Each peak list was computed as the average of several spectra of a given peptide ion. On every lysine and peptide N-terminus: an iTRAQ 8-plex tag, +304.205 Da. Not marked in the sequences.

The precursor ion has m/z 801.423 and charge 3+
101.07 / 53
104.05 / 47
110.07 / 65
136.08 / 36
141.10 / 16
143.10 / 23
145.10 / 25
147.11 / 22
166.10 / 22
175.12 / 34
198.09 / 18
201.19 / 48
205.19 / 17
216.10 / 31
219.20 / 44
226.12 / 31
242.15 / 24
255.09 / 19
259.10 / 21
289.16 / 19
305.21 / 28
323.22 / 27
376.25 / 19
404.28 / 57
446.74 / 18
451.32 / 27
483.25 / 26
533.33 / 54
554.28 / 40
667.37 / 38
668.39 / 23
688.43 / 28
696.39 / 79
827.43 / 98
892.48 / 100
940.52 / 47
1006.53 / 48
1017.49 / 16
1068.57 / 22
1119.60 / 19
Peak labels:
- 175.12: y1 +R
- 289.16: y3 +GG
- 483.25: y5 +GH
- 554.28: y6 +A
- 667.37: y7 +L
- 892.48: y9 +PQ
- 446.74: y9 2+
- 1006.53: y10 +N
- 1119.60: y11 +I
- 404.28: b1 +V
- 533.33: b2 +E
- 696.39: b3 +Y
- 827.43: b4 +M
- 940.52: b5 +L
- 1068.57: b6 +Q
- 198.09: int QS-H2O
- 216.10: int QS
- 226.12: int PQ
- 242.15: int LQ
- 101.07: Q immonium
- 104.05: M immonium
- 110.07: H immonium
- 136.08: Y immonium
- 305.21: intact tag
- 668.39: y7 isotope
Call: VEYMLQSQINPQLAGHGGR (0.99)
Modifications: only the fixed ones
From protein: Fe/S biogenesis protein NfuA (nfuA, P63020)
Species: Escherichia coli

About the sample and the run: Source species: Escherichia coli. Which fragmentation method? HCD.